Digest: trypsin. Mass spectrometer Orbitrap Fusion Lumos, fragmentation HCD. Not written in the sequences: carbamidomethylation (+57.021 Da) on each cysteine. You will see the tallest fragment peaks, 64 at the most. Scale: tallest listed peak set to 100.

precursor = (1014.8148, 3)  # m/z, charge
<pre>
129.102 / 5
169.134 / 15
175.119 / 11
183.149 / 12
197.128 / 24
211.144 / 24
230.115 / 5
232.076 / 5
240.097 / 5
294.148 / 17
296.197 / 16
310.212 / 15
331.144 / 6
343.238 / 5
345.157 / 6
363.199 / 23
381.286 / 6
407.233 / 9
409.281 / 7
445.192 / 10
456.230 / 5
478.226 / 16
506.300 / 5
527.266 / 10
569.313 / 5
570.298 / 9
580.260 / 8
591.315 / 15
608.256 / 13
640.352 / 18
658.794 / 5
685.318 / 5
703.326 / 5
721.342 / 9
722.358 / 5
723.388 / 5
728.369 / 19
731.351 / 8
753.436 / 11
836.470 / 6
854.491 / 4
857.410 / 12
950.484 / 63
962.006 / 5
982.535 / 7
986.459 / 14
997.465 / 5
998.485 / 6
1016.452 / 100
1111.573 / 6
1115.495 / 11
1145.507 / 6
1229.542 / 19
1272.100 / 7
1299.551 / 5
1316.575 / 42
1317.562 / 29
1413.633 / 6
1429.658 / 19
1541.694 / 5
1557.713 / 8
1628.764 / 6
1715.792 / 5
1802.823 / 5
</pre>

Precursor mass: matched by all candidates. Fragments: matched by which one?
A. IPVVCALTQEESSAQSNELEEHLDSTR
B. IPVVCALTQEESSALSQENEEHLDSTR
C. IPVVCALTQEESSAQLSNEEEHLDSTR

C fits best.

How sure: 99%
Ion assignments:
m/z 169.134: int PV-CO
m/z 175.119: y1
m/z 183.149: a2
m/z 197.128: int PV
m/z 211.144: b2
m/z 230.115: int TQ
m/z 232.076: int CA
m/z 296.197: int PVV
m/z 310.212: b3
m/z 331.144: int VCA
m/z 345.157: int CAL
m/z 363.199: y3
m/z 381.286: a4
m/z 409.281: b4
m/z 456.230: int PVVC
m/z 478.226: y4
m/z 527.266: int PVVCA
m/z 569.313: b5
m/z 591.315: y5
m/z 640.352: b6
m/z 658.794: y11 2+
m/z 728.369: y6
m/z 753.436: b7
m/z 836.470: b8-H2O
m/z 854.491: b8
m/z 857.410: y7
m/z 982.535: b9
m/z 986.459: y8
m/z 1111.573: b10
m/z 1115.495: y9
m/z 1145.507: y20 2+
m/z 1229.542: y10
m/z 1299.551: y11-NH3
m/z 1316.575: y11
m/z 1429.658: y12
m/z 1557.713: y13
m/z 1628.764: y14
m/z 1715.792: y15
m/z 1802.823: y16